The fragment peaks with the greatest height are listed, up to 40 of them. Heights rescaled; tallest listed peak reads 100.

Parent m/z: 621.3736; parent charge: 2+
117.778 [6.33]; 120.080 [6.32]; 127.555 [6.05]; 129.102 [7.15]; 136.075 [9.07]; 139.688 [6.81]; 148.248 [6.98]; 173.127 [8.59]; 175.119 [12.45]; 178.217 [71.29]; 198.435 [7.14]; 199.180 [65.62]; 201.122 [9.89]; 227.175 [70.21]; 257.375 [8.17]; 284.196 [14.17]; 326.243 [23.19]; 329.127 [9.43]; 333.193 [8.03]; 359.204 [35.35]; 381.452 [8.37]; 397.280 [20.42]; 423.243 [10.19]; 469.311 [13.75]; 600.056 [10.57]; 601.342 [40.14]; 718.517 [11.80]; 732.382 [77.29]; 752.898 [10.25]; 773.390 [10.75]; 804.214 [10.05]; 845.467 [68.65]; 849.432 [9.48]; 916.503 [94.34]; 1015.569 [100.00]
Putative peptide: LIVALMK[GG]PSR - very high
Modifications: a diglycine remnant of ubiquitin on K7
Matched intensity: 70%
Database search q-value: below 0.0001
Observed mass: 1240.733 Da
Stretches of unproven order: P8-S9
What each peak is:
117.778 [6.33] "unknown"; 120.080 [6.32] "unknown"; 127.555 [6.05] "unknown"; 129.102 [7.15] "unknown"; 136.075 [9.07] "unknown"; 139.688 [6.81] "unknown"; 148.248 [6.98] "unknown"; 173.127 [8.59] "unknown"; 175.119 [12.45] "y1"; 178.217 [71.29] "unknown"; 198.435 [7.14] "unknown"; 199.180 [65.62] "a2"; 201.122 [9.89] "unknown"; 227.175 [70.21] "b2"; 257.375 [8.17] "unknown"; 284.196 [14.17] "internal-IVA"; 326.243 [23.19] "b3"; 329.127 [9.43] "unknown"; 333.193 [8.03] "unknown"; 359.204 [35.35] "y3"; 381.452 [8.37] "unknown"; 397.280 [20.42] "b4"; 423.243 [10.19] "unknown"; 469.311 [13.75] "unknown"; 600.056 [10.57] "unknown"; 601.342 [40.14] "y4"; 718.517 [11.80] "unknown"; 732.382 [77.29] "y5"; 752.898 [10.25] "unknown"; 773.390 [10.75] "unknown"; 804.214 [10.05] "unknown"; 845.467 [68.65] "y6"; 849.432 [9.48] "unknown"; 916.503 [94.34] "y7"; 1015.569 [100.00] "y8"

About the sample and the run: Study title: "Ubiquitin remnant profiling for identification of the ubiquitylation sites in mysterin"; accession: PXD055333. Species: Homo sapiens. Recorded for this sample: strain: HEK293T; material: cells; genotype: mysterin RING finger mutant (H4014N) overexpression; extract: K-ε-GG ubiquitin remnant peptide enrichment. Digested with trypsin. The peptide ions were fragmented by HCD; the mass spectrometer was Orbitrap Fusion Lumos.